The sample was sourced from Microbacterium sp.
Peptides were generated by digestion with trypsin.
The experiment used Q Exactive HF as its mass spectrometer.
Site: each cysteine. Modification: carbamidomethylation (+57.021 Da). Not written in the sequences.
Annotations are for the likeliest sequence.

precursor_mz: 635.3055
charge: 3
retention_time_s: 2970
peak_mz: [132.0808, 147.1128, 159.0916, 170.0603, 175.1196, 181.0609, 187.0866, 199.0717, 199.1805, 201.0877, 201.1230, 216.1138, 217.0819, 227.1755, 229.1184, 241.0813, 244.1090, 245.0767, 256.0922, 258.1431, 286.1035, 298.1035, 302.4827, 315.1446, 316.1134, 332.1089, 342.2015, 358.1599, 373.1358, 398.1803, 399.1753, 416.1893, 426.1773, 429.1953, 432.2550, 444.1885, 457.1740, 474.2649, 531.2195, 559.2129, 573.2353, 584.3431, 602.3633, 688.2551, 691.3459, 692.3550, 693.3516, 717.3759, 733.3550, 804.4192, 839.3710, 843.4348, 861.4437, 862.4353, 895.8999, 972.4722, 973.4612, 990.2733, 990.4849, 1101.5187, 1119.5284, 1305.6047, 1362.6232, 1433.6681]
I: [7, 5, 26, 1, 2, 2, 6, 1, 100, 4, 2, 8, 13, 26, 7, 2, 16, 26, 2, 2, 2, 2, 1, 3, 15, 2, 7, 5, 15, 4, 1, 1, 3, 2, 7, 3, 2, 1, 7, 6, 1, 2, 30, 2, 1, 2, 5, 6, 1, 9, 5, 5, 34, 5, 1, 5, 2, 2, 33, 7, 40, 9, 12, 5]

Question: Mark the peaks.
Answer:
ion	m/z
y1	147.1128
immonium W	159.0916
a2	199.1805
internal-EA	201.0877
internal-LD-CO	201.1230
internal-GW-CO	216.1138
internal-DE-CO	217.0819
b2	227.1755
internal-LD	229.1184
internal-GW	244.1090
internal-DE	245.0767
y2-H2O	258.1431
internal-DEA-H2O	298.1035
internal-AGW	315.1446
internal-DEA	316.1134
b3	342.2015
internal-LDE	358.1599
internal-DEAG	373.1358
internal-LDEA	429.1953
y3	432.2550
internal-EAGW	444.1885
y5-H2O	584.3431
y5	602.3633
y7	804.4192
y15 2+	839.3710
y8-H2O	843.4348
y8	861.4437
y9-H2O	972.4722
y9-NH3	973.4612
y9	990.4849
y10-H2O	1101.5187
y10	1119.5284
y11	1305.6047
y12	1362.6232
y13	1433.6681

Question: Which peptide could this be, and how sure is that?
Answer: LLDEAGWEEGSDGIREK, confident, 99%

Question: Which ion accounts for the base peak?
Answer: It is a2 at m/z 199.1805: the first 2 residues (LL), charge 1+, minus CO.

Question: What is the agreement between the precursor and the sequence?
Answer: Theoretical m/z = 635.3059, thus error = -0.7 ppm.

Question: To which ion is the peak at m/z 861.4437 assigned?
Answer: The peak at m/z 861.4437 belongs to y8, i.e. the last 8 residues (GSDGIREK), charge 1+.

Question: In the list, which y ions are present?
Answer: y1, y3, y5, y7, y8, y9, y10, y11, y12, y13 and y15.